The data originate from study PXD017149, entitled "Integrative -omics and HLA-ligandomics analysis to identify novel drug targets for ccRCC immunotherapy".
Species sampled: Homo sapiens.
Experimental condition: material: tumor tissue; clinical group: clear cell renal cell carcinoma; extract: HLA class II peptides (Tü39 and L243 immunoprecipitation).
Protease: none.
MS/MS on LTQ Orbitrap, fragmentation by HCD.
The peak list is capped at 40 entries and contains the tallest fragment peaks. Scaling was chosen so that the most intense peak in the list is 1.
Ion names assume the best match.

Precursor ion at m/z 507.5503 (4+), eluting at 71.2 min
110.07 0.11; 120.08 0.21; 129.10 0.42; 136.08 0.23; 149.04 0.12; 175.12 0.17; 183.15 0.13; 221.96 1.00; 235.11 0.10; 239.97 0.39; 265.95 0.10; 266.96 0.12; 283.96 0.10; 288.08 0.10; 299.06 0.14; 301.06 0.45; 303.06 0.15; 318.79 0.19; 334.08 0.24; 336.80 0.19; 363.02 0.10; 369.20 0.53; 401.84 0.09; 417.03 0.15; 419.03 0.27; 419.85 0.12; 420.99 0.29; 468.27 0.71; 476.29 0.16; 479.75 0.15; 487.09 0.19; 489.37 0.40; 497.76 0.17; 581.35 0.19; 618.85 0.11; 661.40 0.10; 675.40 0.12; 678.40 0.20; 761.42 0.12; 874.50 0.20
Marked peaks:
m/z 110.07: imm H
m/z 120.08: imm F
m/z 136.08: imm Y
m/z 175.12: y1
m/z 369.20: y3
m/z 468.27: y4
m/z 476.29: int LKYA
m/z 581.35: y5
m/z 618.85: b11++
m/z 675.40: b12++
m/z 678.40: y6
m/z 761.42: b7
m/z 874.50: b8
Proposed peptide: SAIKDFVLKYALPLVGHR (prob. 0.90)
PTMs: none | Chemical formula: C96H155N25O23 | Monoisotopic mass: 2026.1728 Da | Share of listed intensity explained: 34% | Bonds covered: 8 of 17 | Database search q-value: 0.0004 | Protein's organism: Homo sapiens | Measured neutral mass: 2026.172 Da | Residues whose order the peaks leave open: S1-V7, K9-A11, G16-H17